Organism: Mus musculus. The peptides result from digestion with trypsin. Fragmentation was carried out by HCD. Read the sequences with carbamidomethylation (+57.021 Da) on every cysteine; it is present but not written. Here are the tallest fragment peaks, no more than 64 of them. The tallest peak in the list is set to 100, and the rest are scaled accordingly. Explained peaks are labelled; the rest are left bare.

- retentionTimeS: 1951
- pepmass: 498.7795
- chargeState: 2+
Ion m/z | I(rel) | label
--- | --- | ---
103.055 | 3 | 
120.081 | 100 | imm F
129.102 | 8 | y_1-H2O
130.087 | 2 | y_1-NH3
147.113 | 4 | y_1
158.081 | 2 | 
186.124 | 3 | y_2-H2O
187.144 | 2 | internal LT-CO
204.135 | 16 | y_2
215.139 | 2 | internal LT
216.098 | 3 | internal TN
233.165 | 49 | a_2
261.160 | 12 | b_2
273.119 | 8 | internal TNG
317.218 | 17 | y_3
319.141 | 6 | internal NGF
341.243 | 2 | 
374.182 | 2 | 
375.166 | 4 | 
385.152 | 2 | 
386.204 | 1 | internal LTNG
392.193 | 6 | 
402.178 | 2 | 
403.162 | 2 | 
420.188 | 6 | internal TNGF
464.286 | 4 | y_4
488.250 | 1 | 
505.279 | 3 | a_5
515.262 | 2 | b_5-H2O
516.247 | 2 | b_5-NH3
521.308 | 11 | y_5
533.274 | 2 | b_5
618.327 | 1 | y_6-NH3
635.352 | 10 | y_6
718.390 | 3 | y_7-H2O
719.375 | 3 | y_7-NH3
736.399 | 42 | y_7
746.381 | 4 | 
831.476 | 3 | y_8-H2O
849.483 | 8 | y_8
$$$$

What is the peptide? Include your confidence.
FLTNGFLGK
Reliability: 0.99

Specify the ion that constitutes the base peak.
Identity of m/z 120.081: imm F - the immonium ion of phenylalanine.